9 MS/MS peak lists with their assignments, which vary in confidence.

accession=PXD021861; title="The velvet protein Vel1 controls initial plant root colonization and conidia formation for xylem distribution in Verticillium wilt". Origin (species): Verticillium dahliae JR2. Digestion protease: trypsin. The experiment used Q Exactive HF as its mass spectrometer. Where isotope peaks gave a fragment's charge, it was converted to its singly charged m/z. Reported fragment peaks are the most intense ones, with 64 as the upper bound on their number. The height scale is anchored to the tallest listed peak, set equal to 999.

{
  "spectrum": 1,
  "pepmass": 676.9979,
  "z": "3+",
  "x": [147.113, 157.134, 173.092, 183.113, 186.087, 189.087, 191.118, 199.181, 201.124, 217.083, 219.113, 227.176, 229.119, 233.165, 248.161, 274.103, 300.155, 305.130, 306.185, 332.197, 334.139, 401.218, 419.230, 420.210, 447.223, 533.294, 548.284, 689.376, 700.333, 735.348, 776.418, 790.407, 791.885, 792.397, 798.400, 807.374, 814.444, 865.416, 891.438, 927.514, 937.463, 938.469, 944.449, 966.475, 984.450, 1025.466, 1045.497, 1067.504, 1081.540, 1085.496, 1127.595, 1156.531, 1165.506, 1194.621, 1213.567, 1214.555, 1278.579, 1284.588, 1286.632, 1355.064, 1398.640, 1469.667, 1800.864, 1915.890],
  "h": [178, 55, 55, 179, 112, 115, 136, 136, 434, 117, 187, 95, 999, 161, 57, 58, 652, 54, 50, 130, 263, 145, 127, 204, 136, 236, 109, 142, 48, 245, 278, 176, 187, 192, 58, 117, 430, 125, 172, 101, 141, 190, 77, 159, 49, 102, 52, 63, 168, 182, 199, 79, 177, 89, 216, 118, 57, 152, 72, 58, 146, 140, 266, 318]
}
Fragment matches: 147.113 is y1 +K | 248.161 is y2 +T | 420.210 is y4 +DG | 533.294 is y5 +I | 689.376 is y7 +GV | 776.418 is y8 +S | 984.450 is y10 +AD[Cation:Na] | 1085.496 is y11 +T | 1156.531 is y12 +A | 1213.567 is y13 +G | 1284.588 is y14 +A | 1398.640 is y15 +N | 1469.667 is y16 +A | 735.348 is y16++ | 791.885 is y17++ +I | 865.416 is y18++ +F | 1800.864 is y19 +A | 1915.890 is y20 +D | 229.119 is b2 +ID | 300.155 is b3 +A | 447.223 is b4 +F | 1067.504 is y11-H2O | 798.400 is b8-H2O | 201.124 is a2 | 419.230 is a4 | 173.092 is AT internal | 186.087 is AN internal | 191.118 is AF-CO internal | 219.113 is AF internal | 274.103 is DGT internal | 332.197 is AFI internal | 334.139 is DAF internal
Suggested sequence: IDAFIANAGATADSGVIDGTK with a sodium ion in place of a proton (+21.982 Da) (unlocalised) (90%)

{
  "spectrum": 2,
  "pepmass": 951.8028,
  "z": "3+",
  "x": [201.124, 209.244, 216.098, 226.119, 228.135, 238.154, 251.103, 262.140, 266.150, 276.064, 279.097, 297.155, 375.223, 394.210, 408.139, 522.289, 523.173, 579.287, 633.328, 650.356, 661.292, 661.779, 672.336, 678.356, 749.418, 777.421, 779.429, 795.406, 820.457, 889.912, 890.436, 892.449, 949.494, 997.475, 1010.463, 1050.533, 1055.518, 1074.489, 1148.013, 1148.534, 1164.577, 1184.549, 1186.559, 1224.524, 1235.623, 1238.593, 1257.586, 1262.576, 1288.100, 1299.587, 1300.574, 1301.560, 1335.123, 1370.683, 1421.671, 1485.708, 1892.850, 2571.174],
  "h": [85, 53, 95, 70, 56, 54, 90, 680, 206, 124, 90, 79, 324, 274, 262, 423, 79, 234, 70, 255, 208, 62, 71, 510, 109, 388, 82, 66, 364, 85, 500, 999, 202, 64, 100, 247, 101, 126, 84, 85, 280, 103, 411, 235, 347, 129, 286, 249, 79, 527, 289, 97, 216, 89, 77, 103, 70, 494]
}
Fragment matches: 262.140 is y2 +DK | 375.223 is y3 +L | 522.289 is y4 +F | 650.356 is y5 +Q | 749.418 is y6 +V | 820.457 is y7 +A | 949.494 is y8 +E | 1050.533 is y9 +T | 1164.577 is y10 +N | 1235.623 is y11 +A | 1485.708 is y13 +D[Cation:Na]L | 1892.850 is y16 +DYE | 1335.123 is y24++ | 1370.683 is y25++ +A | 633.328 is y5-NH3 | 266.150 is APP internal | 297.155 is PAQ internal | 394.210 is PPAQ internal | 408.139 is DYE internal | 579.287 is PPAQGQ internal
Suggested sequence: IAPPAQGQVVDYEDLANTEAVQFLDK with a sodium ion in place of a proton (+21.982 Da) (unlocalised) (90%)

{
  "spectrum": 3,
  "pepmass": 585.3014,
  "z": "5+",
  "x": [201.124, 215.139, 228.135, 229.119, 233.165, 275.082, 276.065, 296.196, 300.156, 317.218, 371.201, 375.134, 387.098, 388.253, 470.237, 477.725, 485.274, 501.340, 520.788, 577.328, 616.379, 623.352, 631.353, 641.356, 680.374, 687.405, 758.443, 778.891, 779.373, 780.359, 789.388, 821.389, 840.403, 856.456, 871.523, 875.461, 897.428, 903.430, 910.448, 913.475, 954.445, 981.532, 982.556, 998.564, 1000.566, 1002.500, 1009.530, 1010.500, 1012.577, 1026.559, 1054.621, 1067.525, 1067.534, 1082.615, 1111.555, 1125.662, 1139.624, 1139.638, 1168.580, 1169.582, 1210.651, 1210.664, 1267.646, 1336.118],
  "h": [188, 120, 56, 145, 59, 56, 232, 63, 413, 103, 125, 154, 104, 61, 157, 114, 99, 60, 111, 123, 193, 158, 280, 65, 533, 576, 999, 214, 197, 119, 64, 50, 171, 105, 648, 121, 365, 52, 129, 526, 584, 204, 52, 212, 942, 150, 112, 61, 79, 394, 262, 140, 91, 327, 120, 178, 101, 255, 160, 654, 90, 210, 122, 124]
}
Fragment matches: 470.237 is y3 +H[Carbamidomethyl]EK | 680.374 is y5 +PL | 840.403 is y6 +C[Carbamidomethyl] | 954.445 is y7 +N | 477.725 is y7++ | 1067.534 is y8 +I | 1168.580 is y9 +T | 1267.646 is y10 +V | 821.389 is y13++ +C[Carbamidomethyl]DV | 371.201 is b3 +RVD | 856.456 is b7 | 485.274 is b8++ +L | 1082.615 is b9 +L | 577.328 is b10++ +A | 641.356 is b11++ +Q | 778.891 is b13++ +C[Carbamidomethyl]D | 1054.621 is a9 | 375.134 is C[Carbamidomethyl]DV internal
Suggested sequence: RVDKLEDLLAQC[Carbamidomethyl]DVVTINC[Carbamidomethyl]PLH[Carbamidomethyl]EK (60%); or RVDKLEDLLAQC[Carbamidomethyl]DVVTINC[Carbamidomethyl]PLHE[Carbamidomethyl]K (15%)

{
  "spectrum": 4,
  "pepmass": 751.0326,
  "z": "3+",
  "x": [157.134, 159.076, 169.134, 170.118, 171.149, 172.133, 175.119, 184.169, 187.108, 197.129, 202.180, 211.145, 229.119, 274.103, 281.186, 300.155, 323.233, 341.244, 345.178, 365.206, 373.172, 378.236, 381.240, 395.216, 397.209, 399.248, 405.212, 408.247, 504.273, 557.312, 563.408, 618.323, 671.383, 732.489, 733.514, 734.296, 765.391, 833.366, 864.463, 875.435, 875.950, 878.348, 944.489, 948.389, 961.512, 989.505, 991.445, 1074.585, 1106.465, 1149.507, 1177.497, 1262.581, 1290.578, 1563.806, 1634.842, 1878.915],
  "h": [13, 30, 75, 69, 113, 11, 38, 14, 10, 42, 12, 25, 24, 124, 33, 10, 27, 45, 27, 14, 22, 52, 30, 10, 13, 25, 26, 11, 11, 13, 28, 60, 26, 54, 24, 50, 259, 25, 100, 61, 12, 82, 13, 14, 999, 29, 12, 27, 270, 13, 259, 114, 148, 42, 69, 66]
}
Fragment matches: nothing assigned
Suggested sequence: not identified

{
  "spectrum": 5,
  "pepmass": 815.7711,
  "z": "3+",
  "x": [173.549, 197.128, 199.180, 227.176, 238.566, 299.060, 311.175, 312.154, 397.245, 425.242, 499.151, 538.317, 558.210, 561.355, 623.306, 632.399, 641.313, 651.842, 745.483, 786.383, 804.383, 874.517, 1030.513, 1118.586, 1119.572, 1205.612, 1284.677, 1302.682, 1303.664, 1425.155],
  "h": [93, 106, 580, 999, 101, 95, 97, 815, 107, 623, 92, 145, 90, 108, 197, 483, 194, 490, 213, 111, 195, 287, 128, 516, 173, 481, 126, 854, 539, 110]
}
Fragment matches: 561.355 is y5 | 632.399 is y6 +A | 745.483 is y7 +I | 874.517 is y8 +E | 1118.586 is y10 +N[Deamidated]E | 1205.612 is y11 +S | 1302.682 is y12 +P | 651.842 is y12++ | 227.176 is b2 +IL | 1284.677 is y12-H2O | 199.180 is a2 | 197.128 is PV internal | 312.154 is PVD internal | 425.242 is IPVD internal | 641.313 is PVDLSE internal
Suggested sequence: ILIPVDLSEYPSN[Deamidated]EEIASTLLK (85%)
Mods: deamidation on N13; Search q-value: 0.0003

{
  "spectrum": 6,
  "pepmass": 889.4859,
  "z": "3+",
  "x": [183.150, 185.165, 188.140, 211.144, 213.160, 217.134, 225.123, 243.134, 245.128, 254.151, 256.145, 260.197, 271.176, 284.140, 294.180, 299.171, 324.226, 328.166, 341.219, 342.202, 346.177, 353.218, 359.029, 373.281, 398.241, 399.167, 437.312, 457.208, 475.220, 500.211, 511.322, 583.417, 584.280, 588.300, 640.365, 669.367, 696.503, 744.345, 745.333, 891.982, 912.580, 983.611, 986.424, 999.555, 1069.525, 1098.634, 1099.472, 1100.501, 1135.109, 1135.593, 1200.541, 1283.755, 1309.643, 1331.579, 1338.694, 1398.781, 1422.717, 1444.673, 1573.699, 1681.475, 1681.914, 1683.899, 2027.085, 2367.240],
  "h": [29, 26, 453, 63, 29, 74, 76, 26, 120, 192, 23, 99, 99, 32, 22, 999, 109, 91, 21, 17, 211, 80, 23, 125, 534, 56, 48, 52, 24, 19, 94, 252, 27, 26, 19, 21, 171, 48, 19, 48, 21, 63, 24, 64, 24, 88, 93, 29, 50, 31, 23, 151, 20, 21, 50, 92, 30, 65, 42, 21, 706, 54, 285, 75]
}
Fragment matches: 260.197 is y2 +IK | 373.281 is y3 +L | 583.417 is y5 +PI | 696.503 is y6 +L | 912.580 is y8 +TD | 983.611 is y9 +A | 1098.634 is y10 +D | 1283.755 is y12 +GK | 1398.781 is y13 +D | 1681.914 is y15 +PW | 891.982 is y16++ +T | 2027.085 is y18 +PF | 1135.109 is y20++ +LE | 299.171 is b2 +[Carbamidomethyl]-LQ | 398.241 is b3 +V | 511.322 is b4 +L | 640.365 is b5 +E | 271.176 is a2 | 183.150 is LP-CO internal | 185.165 is VL-CO internal | 211.144 is LP internal | 213.160 is VL internal | 217.134 is PF-CO internal | 225.123 is LE-H2O internal | 243.134 is LE internal | 245.128 is PF internal | 256.145 is PW-CO internal | 284.140 is PW internal | 324.226 is LPI internal | 328.166 is PFT-H2O internal | 341.219 is QVL internal | 342.202 is VLE internal | 346.177 is PFT internal | 399.167 is PWD internal | 437.312 is LPIL internal | 475.220 is EPFT internal | 500.211 is TPWD internal | 584.280 is PWDGK internal
Suggested sequence: [Carbamidomethyl]-LQVLEPFTPWDGKDATDLPILIK (75%)

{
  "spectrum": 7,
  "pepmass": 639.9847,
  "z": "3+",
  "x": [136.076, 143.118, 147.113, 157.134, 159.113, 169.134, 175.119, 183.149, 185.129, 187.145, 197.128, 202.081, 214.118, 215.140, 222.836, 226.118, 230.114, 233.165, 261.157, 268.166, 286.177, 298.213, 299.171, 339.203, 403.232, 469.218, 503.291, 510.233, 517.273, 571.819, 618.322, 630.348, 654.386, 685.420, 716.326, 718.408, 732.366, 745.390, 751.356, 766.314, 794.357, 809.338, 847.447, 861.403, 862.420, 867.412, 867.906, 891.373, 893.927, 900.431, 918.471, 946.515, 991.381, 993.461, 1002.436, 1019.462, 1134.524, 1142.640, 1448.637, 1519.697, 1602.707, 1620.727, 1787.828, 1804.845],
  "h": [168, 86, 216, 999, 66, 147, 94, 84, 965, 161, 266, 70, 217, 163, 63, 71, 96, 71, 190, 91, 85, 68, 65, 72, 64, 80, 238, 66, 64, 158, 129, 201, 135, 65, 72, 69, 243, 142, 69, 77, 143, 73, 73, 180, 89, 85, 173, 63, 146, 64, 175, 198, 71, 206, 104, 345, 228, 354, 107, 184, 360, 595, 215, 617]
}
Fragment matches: nothing assigned
Suggested sequence: not identified

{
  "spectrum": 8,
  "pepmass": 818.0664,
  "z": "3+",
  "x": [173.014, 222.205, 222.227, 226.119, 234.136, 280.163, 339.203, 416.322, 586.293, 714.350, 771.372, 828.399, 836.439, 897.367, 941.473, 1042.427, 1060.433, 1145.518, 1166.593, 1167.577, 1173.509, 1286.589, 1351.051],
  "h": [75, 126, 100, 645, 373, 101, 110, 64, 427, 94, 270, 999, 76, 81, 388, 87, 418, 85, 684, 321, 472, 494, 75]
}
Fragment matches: 586.293 is y6 | 714.350 is y8 +GA | 771.372 is y9 +G | 828.399 is y10 +G | 941.473 is y11 +L | 1166.593 is y13 +PQ | 897.367 is b7 | 1060.433 is b8 +Y | 1173.509 is b9 +I | 1286.589 is b10 +L | 1042.427 is b8-H2O | 1145.518 is a9 | 226.119 is PQ internal | 339.203 is LPQ internal
Suggested sequence: HPW[Dioxidation]DDITYILPQLGGGAPGAEGR (35%)

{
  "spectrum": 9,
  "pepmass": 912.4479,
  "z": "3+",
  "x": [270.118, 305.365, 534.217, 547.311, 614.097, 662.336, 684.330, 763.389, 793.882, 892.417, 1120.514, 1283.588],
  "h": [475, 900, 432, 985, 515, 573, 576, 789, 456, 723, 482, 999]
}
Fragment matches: 547.311 is y5 | 662.336 is y6 +N[Deamidated] | 763.389 is y7 +T | 892.417 is y8 +E | 1283.588 is y11 +YDL
Suggested sequence: ASPSELEQNIAQALYDLETN[Deamidated]TADLK (60%)